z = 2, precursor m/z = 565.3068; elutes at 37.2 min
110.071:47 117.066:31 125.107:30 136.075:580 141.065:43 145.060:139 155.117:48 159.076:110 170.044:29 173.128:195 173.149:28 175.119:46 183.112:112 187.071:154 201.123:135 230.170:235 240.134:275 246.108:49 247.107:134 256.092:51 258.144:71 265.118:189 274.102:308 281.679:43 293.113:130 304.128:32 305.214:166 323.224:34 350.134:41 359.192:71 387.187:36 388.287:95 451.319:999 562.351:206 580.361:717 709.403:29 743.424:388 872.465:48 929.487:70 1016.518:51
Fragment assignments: 451.319 y_1, 580.361 y_2, 136.075 Y immonium, 743.424 y_3, 274.102 int. SGE, 240.134 b_3-H2O, 562.351 y_2-H2O, 173.128 a_2, 265.118 int. EY-CO, 305.214 cleaved tag, 187.071 int. GE, 145.060 int. SG, 201.123 b_2, 293.113 int. EY, 183.112 b_2-H2O, 159.076 int. GE-CO, 359.192 a_4, 258.144 b_3, 929.487 y_5, 256.092 int. SGE-H2O, 1016.518 y_6, 872.465 y_4, 350.134 int. GEY, 387.187 b_4, 117.066 int. SG-CO
Best candidate: LSGEYEK[TMTpro] [99%]
Calculated mass: 1128.5987 Da; Share of listed intensity explained: 85%; Backbone bonds with an ion: 6 of 6; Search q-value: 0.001; Protein: Heat shock 70 kDa protein 4 (Hspa4, Q61316); Location: 633-639; Organism: Mus musculus; Observed mass: 1128.599 Da; Residues the ladder does not order: none

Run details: Taxonomy: Mus musculus. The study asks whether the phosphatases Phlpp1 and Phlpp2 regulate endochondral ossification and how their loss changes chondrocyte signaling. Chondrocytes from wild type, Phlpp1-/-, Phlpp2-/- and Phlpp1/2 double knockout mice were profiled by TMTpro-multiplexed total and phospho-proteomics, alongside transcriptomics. Conditions of this sample: material: chondrocytes; extract: total protein (unenriched); fraction: 12. Proteins were cut into peptides with trypsin. Spectra were acquired on Orbitrap Fusion Lumos.